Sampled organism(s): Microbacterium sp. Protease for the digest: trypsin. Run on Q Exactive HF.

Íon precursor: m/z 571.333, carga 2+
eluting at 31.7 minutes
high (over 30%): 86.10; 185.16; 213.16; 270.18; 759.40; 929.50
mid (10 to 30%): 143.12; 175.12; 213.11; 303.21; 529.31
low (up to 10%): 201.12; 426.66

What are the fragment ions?
175.12 is y1 +R, 303.21 is y2 +K, 529.31 is y4 +PE, 759.40 is y6 +TE, 929.50 is y8 +GI, 213.16 is b2 +LV, 270.18 is b3 +G, 185.16 is a2, 86.10 is L/I immonium

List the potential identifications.
LVGITEPEKR [0.99]